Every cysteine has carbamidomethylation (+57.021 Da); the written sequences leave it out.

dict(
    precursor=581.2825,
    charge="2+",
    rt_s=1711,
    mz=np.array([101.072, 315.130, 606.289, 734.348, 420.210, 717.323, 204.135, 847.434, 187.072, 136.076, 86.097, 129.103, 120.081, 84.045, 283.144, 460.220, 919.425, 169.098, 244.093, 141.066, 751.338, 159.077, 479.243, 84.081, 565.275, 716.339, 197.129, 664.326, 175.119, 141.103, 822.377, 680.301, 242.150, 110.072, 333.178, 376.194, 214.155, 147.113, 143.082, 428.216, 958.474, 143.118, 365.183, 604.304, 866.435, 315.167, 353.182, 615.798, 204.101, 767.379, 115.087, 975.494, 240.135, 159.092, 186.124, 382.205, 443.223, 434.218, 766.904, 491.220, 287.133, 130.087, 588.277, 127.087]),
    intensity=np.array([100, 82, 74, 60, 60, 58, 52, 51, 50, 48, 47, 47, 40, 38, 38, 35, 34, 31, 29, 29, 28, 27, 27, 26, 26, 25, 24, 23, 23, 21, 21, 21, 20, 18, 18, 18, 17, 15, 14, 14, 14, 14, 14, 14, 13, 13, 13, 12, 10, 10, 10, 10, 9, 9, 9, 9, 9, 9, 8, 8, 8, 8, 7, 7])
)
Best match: ADQIQWSEGK
Confidence in the match: 0.99
Modifications: none
Monoisotopic mass: 1160.5462 Da
Explained intensity: 61%
Bond coverage: 8 of 9
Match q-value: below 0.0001
What each peak is:
- 84.045: imm. E-H2O
- 84.081: imm. K-NH3
- 86.097: imm. L/I
- 101.072: imm. Q
- 129.103: y1-H2O
- 130.087: y1-NH3
- 147.113: y1
- 159.077: a2
- 159.092: imm. W
- 186.124: y2-H2O
- 187.072: b2
- 204.135: y2
- 214.155: int(QI-CO)
- 242.150: int(QI)
- 244.093: int(DQ)
- 287.133: a3
- 315.130: b3
- 315.167: y3-H2O
- 333.178: y3
- 420.210: y4
- 428.216: b4
- 479.243: y8-H2O^2+
- 588.277: y5-H2O
- 606.289: y5
- 716.339: y6-H2O
- 717.323: y6-NH3
- 734.348: y6
- 847.434: y7
- 958.474: y8-NH3
- 975.494: y8

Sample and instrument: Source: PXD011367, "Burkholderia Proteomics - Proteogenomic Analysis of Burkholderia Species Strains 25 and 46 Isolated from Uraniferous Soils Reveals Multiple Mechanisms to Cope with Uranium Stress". The biological source of the sample is Burkholderia sp. H5.7(2011). Conditions of this sample: strain: SRS-46; genome: SAMN08567954; material: cells; treatment: untreated (no uranium); dose: 0 µM uranium; time: 1 day; medium: 4 M medium with 0.04% yeast extract. Digestion was done with trypsin. The instrument was Q Exactive.